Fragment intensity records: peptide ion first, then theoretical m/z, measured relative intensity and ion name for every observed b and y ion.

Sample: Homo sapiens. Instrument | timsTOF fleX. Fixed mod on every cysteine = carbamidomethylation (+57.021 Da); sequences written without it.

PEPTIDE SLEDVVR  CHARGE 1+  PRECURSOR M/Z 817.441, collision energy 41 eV
	{373.256, 802} y_3
	{445.193, 478} b_4
	{488.283, 689} y_4
	{544.261, 127} b_5
	{617.325, 408} y_5
	{643.330, 999} b_6
	{730.409, 324} y_6

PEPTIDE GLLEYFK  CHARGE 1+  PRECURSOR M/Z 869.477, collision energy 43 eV
	{294.181, 618} y_2
	{413.239, 319} b_4
	{457.245, 999} y_3
	{576.303, 741} b_5
	{586.287, 309} y_4
	{699.371, 906} y_5
	{723.371, 639} b_6
	{812.455, 669} y_6

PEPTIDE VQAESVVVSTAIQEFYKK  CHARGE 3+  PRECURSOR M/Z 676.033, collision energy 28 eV
	{299.171, 551} b_3
	{428.214, 396} b_4
	{478.266, 629} y_7^2+
	{585.340, 370} y_4
	{607.824, 415} y_10^2+
	{614.314, 246} b_6
	{706.893, 506} y_12^2+
	{714.382, 357} y_5
	{756.427, 551} y_13^2+
	{799.943, 428} y_14^2+
	{812.451, 460} b_8
	{842.441, 714} y_6
	{864.464, 201} y_15^2+
	{899.983, 999} y_16^2+
	{955.525, 305} y_7
	{964.012, 383} y_17^2+
	{1026.562, 214} y_8
	{1127.609, 370} y_9
	{1214.642, 162} y_10
	{1313.710, 162} y_11

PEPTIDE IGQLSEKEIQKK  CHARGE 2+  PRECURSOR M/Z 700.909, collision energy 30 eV
	{275.208, 678} y_2
	{299.171, 758} b_3
	{628.330, 517} b_6
	{645.393, 517} y_5
	{756.425, 253} b_7
	{773.488, 678} y_6
	{902.531, 999} y_7
	{989.563, 448} y_8
	{998.552, 448} b_9
	{1126.610, 299} b_10
	{1254.705, 586} b_11
	{1287.727, 746} y_11

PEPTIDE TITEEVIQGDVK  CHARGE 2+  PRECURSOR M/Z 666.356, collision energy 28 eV
	{418.230, 999} y_4
	{546.288, 528} y_5
	{574.272, 379} b_5
	{659.372, 976} y_6
	{673.340, 643} b_6
	{758.441, 459} y_7
	{887.483, 609} y_8
	{914.483, 758} b_8
	{971.504, 356} b_9
	{1016.526, 505} y_9
	{1117.573, 448} y_10

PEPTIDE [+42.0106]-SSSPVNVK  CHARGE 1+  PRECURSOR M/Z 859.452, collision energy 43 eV
	{304.114, 594} b_3
	{360.224, 663} y_3
	{401.167, 586} b_4
	{459.293, 999} y_4
	{500.235, 646} b_5
	{556.345, 344} y_5
	{614.278, 258} b_6
	{643.377, 577} y_6
	{713.346, 370} b_7
	{730.409, 525} y_7